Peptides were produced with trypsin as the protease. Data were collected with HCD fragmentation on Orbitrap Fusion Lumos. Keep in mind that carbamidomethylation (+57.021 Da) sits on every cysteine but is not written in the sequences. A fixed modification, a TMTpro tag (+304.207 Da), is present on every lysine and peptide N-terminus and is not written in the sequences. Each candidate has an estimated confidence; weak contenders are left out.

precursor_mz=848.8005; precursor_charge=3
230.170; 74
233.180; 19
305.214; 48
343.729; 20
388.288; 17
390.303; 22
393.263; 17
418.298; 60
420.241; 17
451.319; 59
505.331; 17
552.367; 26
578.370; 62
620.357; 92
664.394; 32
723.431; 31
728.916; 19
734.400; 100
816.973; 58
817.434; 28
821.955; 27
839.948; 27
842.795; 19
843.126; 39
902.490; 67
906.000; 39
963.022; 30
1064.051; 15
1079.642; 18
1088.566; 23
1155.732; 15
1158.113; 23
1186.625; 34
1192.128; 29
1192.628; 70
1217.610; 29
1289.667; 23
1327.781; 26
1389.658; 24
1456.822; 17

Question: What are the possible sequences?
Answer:
#1 LSDNPAWEGDKGNTK: almost certain

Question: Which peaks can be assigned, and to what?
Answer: 305.214 cleaved tag, 390.303 a1, 418.298 b1, 451.319 y1, 505.331 b2, 552.367 y2, 578.370 y5²⁺, 620.357 b3, 664.394 y7²⁺, 723.431 y4, 728.916 y8²⁺, 734.400 b4, 821.955 y9²⁺, 842.795 precursor-H2O³⁺, 843.126 precursor-NH3³⁺, 902.490 b6, 906.000 y11²⁺, 963.022 y12²⁺, 1064.051 y14²⁺, 1088.566 b7, 1155.732 y5, 1217.610 b8, 1327.781 y7, 1389.658 b10, 1456.822 y8

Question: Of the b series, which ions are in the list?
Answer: b1, b2, b3, b4, b6, b7, b8 and b10.